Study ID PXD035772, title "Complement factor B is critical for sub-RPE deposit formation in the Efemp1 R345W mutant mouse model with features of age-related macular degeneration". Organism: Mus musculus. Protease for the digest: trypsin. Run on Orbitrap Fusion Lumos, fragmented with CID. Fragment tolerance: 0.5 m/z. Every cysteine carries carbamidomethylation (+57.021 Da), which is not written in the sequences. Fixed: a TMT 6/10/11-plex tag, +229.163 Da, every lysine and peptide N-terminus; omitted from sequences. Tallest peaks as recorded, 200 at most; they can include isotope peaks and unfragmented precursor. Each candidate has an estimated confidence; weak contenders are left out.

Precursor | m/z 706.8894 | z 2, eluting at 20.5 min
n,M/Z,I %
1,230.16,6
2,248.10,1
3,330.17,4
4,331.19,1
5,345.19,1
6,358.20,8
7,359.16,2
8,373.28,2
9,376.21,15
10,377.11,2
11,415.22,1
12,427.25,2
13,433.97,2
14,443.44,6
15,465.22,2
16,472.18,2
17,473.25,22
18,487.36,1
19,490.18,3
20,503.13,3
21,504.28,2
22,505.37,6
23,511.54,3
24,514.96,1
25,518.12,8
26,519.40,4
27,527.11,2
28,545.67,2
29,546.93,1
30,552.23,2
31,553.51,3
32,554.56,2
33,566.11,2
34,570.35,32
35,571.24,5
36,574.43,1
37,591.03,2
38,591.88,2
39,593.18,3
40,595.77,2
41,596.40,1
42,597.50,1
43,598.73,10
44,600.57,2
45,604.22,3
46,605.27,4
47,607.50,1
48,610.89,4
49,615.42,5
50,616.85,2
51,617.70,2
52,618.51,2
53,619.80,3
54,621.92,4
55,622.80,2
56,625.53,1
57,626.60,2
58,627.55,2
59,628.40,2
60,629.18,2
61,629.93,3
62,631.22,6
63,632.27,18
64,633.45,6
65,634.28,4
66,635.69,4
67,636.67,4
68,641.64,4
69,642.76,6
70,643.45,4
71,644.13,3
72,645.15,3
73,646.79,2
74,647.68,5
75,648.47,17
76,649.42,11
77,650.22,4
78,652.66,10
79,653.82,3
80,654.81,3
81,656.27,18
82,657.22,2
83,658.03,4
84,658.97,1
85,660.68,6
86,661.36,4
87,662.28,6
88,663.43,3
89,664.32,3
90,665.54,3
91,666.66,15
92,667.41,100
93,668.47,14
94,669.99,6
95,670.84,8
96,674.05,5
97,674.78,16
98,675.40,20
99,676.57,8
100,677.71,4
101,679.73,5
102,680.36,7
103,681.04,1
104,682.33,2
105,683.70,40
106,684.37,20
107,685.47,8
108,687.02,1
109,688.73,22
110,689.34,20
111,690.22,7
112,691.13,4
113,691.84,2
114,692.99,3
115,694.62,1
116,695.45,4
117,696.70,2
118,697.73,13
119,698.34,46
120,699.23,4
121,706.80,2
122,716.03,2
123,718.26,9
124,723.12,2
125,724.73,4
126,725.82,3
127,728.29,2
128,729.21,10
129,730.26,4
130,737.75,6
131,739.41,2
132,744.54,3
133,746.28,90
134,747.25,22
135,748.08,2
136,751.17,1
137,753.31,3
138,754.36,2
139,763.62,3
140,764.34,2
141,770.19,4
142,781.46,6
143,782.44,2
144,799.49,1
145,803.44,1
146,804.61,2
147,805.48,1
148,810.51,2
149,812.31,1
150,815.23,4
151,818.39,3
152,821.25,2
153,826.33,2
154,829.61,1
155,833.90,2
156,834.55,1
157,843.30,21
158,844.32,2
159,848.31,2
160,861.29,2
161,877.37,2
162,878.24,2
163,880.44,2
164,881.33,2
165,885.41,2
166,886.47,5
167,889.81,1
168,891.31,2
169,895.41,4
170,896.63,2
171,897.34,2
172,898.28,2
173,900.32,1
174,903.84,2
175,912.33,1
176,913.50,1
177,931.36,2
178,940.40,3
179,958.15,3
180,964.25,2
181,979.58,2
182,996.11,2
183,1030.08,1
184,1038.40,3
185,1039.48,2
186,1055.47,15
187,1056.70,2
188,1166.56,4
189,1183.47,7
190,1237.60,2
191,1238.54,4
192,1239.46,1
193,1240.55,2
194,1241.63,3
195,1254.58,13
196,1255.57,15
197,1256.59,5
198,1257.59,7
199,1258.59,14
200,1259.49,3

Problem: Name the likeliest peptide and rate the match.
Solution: QCNNPPPK
Match probability: 0.99

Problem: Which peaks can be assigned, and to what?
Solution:
ion	m/z
y4	667.41
b4	746.28
y3	570.35
y2	473.25
b4 isotope	747.25
b5	843.30
b3	632.27
y7	1055.47
y1	376.21
y4 isotope	668.47
prec-H2O++	697.73
b4-NH3	729.21
a4	718.26
b1	358.20
b2	518.12
y5	781.46
b3 isotope	633.45
y3 isotope	571.24
b4-NH3 isotope	730.26
y6	895.41
a1	330.17
a2	490.18
b6	940.40
a3	604.22
b5 isotope	844.32
y1 isotope	377.11
y5 isotope	782.44

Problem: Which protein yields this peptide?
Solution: Complement component C8 alpha chain (C8a, Q8K182), residues 564 to 571.

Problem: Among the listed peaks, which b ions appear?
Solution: b1, b2, b3, b4, b5 and b6.